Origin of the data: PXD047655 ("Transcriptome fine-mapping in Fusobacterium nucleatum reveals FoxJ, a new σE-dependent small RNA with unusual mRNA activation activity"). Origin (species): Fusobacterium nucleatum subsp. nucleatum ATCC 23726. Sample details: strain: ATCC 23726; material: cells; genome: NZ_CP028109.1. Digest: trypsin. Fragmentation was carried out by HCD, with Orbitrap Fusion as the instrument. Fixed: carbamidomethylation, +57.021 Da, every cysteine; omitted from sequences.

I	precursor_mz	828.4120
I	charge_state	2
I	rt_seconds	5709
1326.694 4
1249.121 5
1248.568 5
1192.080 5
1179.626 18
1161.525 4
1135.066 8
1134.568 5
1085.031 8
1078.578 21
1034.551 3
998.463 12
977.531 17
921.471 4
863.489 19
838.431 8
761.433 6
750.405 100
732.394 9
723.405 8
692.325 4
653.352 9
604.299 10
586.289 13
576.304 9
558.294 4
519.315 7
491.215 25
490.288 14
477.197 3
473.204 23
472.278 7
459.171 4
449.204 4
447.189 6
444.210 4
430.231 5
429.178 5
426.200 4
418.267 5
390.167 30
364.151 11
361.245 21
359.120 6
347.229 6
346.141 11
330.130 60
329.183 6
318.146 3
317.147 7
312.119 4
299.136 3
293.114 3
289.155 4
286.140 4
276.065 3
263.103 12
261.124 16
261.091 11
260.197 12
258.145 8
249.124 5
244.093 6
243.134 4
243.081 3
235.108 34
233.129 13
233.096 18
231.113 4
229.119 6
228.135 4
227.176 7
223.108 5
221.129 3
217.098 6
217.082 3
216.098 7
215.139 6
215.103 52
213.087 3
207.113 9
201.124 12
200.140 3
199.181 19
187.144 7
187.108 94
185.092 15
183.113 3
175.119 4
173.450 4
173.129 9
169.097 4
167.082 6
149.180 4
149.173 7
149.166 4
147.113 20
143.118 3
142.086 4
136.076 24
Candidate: DVDFTTNLPYETLK
Estimated probability: 99%
Mods: none; Chemical formula: C75H114N16O26; Calculated monoisotopic mass: 1654.8090 Da; Intensity explained: 66%; Cleavages seen: 12 of 13; Protein: HDIG domain protein (HMPREF0397_0394, D5RB09); Taxon: Fusobacterium nucleatum; Observed mass: 1654.809 Da; Order not shown by the fragments: D1-V2
Fragment assignments:
Y immonium	136.08
y1	147.11
a2	187.11
internal TL-CO	187.14
internal NL-CO	200.14
b2	215.10
internal TL	215.14
internal TN	216.10
internal FT-CO	221.13
internal NL	228.14
internal FT-H2O	231.11
internal PY-CO	233.13
internal DF-CO	235.11
internal FT	249.12
y2	260.20
internal PY	261.12
internal DF	263.10
internal YE	293.11
internal TTN-H2O	299.14
b3-H2O	312.12
internal TTN	317.15
internal TNL	329.18
b3	330.13
internal DFT-H2O	346.14
y3	361.25
internal DFT	364.15
internal PYE	390.17
internal TTNL	430.23
a4	449.20
y4-H2O	472.28
b4	477.20
y4	490.29
internal PYET	491.22
internal PYETL	604.30
y5	653.35
y6-H2O	732.39
y6	750.41
y7	863.49
y8	977.53
y9	1078.58
y10	1179.63
y11	1326.69